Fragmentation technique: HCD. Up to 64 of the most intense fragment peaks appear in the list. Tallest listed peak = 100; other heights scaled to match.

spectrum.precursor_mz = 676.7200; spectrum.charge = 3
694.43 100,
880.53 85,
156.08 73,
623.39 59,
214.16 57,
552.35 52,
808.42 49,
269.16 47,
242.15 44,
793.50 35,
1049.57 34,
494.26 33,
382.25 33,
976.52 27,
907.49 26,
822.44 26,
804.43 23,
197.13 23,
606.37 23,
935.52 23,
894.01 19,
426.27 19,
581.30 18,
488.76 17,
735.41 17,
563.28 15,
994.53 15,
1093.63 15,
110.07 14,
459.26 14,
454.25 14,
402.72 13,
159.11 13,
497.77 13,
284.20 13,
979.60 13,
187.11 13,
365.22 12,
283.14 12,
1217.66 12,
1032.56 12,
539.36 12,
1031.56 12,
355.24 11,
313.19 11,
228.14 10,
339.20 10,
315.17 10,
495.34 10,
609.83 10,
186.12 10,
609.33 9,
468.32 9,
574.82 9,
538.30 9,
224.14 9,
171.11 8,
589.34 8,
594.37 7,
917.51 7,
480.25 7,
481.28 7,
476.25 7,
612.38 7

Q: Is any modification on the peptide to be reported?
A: No, there is none to report.

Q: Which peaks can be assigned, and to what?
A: 110.07 is imm(H), 156.08 is y1, 159.11 is internal VS-CO, 171.11 is internal GL, 187.11 is internal VS, 214.16 is a2, 224.14 is b2-H2O, 228.14 is internal LN, 242.15 is b2, 269.16 is y2, 284.20 is internal GIL, 313.19 is internal AAGI, 315.17 is internal SLN, 339.20 is b3, 355.24 is internal AGIL, 365.22 is internal LPPG, 382.25 is y3, 476.25 is b5-NH3, 494.26 is internal PPGLE, 495.34 is y4, 552.35 is y5, 581.30 is internal PPGLES, 589.34 is b6-NH3, 606.37 is b6, 623.39 is y6, 694.43 is y7, 735.41 is b7, 793.50 is y8, 804.43 is b8-H2O, 822.44 is b8, 880.53 is y9, 894.01 is y18++, 917.51 is b9-H2O, 935.52 is b9, 979.60 is y10, 1031.56 is b10-H2O, 1032.56 is b10-H2O M+1, 1049.57 is b10, 1093.63 is y11, 1217.66 is b12-H2O

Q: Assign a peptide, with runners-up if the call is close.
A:
1. QLPPGLESLNVSVAAGILLH (0.90)

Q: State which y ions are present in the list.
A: y1, y2, y3, y4, y5, y6, y7, y8, y9, y10, y11 and y18.

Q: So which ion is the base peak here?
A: The identity of the m/z 694.43 peak is y7: the last 7 residues (AAGILLH), charge 1+.

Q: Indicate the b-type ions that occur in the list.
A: b2, b3, b6, b7, b8, b9 and b10.

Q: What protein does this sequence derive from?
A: rRNA methyltransferase 1, mitochondrial (MRM1, Q6IN84), residues 282 to 301.